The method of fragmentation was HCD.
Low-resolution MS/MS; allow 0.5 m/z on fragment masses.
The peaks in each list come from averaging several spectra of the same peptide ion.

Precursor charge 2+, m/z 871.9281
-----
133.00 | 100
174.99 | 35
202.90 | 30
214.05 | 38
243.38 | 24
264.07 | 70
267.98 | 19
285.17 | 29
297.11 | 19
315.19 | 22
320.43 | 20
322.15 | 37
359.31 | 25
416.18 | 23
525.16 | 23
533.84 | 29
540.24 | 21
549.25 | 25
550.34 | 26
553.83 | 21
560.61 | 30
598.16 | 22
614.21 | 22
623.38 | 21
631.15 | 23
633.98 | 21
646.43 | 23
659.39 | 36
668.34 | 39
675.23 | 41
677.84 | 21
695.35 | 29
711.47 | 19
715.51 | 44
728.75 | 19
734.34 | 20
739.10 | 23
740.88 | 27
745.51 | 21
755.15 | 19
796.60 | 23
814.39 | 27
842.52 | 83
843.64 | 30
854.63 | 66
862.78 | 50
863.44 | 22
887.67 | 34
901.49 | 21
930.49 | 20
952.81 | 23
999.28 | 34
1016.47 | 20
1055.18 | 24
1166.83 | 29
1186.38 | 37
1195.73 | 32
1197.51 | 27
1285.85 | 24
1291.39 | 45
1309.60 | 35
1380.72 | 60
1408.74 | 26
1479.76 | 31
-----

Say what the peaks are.
133.00 = y1, 264.07 = y2, 901.49 = y10, 1186.38 = y12, 214.05 = b2, 315.19 = b3, 842.52 = b7, 1309.60 = b13, 1408.74 = b14, 1479.76 = b15, 416.18 = y4-18, 297.11 = b3-18, 540.24 = b5-17, 668.34 = b6-18, 814.39 = a7, 862.78 = prec-18^2+, 843.64 = b7 isotope

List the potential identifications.
VNTIEERPGGAANVAMN [99%]

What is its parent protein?
Bifunctional protein HldE (hldE, P76658), residues 43 to 59.

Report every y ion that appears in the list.
y1, y2, y10 and y12.

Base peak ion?
m/z 133.00, ion y1, the last residue (N), charge 1+.

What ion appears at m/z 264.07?
m/z 264.07 is y2: the last 2 residues (MN), charge 1+.